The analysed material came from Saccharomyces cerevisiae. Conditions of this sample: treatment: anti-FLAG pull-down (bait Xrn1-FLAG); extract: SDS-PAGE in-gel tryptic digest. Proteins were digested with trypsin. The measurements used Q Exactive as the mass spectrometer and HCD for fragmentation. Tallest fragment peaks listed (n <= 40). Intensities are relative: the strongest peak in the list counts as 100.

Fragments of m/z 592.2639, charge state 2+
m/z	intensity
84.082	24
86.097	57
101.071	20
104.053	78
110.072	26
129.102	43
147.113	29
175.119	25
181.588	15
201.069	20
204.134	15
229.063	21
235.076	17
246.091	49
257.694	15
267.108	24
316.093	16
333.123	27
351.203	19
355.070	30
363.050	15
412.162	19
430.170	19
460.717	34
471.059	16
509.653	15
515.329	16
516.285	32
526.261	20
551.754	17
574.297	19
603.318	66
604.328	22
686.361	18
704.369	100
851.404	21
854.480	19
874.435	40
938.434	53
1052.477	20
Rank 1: MNSM(ox)TSGANVR - high
Elemental formula: C44H78N16O18S2 | Calculated monoisotopic mass: 1182.5121 Da | Intensity explained: 54% | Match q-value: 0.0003 | From protein: Meiotic sister-chromatid recombination protein 3 (MSC3, Q05812) | Location: 125-135 | Taxon: Saccharomyces cerevisiae | Order not fixed by the main ion series: G7-V10
Fragment ions: immonium M 104.053, y1 175.119, b2-NH3 229.063, int SM(ox) 235.076, b2 246.091, b3-NH3 316.093, b3 333.123, y9-H2O²⁺ 460.717, y5 516.285, y6 603.318, y7-H2O 686.361, y7 704.369, y8 851.404, y9-CH4SO 874.435, y9 938.434, y10 1052.477